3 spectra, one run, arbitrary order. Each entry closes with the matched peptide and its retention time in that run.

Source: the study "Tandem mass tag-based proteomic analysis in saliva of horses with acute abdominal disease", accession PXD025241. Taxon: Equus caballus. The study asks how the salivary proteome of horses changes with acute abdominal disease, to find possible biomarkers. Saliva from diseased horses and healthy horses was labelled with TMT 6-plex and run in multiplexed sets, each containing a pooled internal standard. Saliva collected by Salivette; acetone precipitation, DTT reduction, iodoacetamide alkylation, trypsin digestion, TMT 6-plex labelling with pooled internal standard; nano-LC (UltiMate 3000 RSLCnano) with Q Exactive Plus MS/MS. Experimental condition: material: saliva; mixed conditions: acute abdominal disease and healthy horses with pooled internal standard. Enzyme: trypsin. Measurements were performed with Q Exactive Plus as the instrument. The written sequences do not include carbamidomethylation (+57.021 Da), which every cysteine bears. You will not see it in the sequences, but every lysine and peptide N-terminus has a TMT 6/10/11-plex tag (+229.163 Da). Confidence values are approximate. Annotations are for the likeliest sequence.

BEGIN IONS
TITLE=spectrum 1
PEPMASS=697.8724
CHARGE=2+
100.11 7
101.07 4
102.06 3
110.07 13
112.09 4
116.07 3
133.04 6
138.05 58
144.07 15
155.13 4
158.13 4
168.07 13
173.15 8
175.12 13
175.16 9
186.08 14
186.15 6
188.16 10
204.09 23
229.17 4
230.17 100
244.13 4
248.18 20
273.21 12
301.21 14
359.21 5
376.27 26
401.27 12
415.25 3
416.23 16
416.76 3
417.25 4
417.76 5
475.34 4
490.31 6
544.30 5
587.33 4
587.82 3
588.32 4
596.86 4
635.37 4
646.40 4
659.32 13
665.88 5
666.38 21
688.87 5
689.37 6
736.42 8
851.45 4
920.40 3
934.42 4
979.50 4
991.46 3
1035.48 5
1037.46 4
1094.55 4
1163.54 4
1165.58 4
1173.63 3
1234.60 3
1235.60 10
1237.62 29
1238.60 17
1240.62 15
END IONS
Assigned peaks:
- 376.27: y1+
- 475.34: y2+
- 635.37: y3+
- 736.42: y4+
- 851.45: y5+
- 979.50: y6+
- 1094.55: y7+
- 301.21: b1+
- 416.23: b2+
- 544.30: b3+
- 659.32: b4+
- 920.40: b6+
- 273.21: a1+
- 688.87: p-H2O++
- 689.37: p-NH3++
- 101.07: Imm-Q
- 133.04: Imm-C(cam)
- 230.17: whole tag
Rank 1: ADQDTCVK (prob. 99%)
Eluted at 49.4 min

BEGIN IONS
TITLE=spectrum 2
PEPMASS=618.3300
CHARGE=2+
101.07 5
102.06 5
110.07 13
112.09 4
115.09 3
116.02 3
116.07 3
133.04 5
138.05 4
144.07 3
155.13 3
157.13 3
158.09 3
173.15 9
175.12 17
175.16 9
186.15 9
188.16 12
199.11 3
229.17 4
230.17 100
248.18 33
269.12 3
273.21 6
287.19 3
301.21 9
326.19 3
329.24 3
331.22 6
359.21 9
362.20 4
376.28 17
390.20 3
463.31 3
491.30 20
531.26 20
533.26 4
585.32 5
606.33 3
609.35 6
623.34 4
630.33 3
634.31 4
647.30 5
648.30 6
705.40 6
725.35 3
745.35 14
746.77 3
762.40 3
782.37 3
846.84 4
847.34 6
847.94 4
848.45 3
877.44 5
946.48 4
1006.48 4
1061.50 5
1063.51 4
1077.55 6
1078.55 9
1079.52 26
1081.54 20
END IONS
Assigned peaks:
- 491.30: y2+
- 606.33: y3+
- 705.40: y4+
- 877.44: y6+
- 359.21: b1+
- 531.26: b3+
- 630.33: b4+
- 745.35: b5+
- 331.22: a1+
- 102.06: Imm-E
- 230.17: whole tag
Rank 1: EGDVDKD (prob. 85%)
Eluted at 47.4 min

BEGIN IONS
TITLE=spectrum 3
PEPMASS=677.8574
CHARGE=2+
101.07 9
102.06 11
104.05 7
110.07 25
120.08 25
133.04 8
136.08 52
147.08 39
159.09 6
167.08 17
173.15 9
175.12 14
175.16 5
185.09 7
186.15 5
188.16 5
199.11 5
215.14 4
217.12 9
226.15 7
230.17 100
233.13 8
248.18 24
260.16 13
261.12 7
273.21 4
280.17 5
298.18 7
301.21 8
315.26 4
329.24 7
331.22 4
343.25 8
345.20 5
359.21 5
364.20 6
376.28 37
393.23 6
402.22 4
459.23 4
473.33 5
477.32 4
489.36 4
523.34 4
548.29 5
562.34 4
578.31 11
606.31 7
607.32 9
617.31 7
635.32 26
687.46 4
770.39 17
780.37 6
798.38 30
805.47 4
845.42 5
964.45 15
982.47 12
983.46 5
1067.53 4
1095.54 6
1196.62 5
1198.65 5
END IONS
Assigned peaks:
- 147.08: y1+
- 260.16: y2+
- 548.29: b4+
- 635.32: b5+
- 798.38: b6+
- 982.47: b8+
- 1095.54: b9+
- 617.31: b5-H2O+
- 780.37: b6-H2O+
- 964.45: b8-H2O+
- 770.39: a6+
- 280.17: int(PSL-H2O)
- 298.18: int(PSL)
- 101.07: Imm-Q
- 136.08: Imm-Y
- 230.17: whole tag
Rank 1: SSGSSYPSLLQ (prob. 99%)
Eluted at 81.0 min